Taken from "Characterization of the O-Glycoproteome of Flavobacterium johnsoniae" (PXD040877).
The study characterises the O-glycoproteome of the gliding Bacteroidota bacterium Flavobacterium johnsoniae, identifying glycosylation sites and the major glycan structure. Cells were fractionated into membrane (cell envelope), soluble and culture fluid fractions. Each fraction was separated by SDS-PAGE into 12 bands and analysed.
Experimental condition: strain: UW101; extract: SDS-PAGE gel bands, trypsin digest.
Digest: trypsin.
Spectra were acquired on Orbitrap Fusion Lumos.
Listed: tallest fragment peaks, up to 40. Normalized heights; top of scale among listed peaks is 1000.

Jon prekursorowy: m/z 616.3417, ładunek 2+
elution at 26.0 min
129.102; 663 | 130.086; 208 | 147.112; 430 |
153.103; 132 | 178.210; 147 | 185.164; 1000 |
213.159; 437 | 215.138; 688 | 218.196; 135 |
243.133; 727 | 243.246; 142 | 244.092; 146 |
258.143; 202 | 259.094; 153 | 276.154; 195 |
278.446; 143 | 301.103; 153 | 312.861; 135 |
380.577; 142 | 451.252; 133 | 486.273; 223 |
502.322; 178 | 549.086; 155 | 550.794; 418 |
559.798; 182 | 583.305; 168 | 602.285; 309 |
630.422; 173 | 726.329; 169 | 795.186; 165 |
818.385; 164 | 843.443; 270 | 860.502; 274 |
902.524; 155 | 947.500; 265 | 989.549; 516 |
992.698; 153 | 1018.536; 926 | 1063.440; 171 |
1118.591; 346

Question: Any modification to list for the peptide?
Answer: No modifications to list.

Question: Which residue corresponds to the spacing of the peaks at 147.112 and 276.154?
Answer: For a gap of 129.042, the match is glutamate (E), with residue mass 129.043.

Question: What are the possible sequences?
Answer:
  IEETEKLIEK (confidence 99%)

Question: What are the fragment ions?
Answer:
147.112,y_1
276.154,y_2
502.322,y_4
630.422,y_5
860.502,y_7
989.549,y_8
1118.591,y_9
559.798,y_9²⁺
243.133,b_2
843.443,b_7
129.102,y_1-H2O
130.086,y_1-NH3
258.143,y_2-H2O
486.273,y_8-H2O²⁺
550.794,y_9-H2O²⁺
215.138,a_2
259.094,int. EE

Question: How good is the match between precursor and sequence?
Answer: Theoretical m/z = 616.3426, thus error = -1.5 ppm.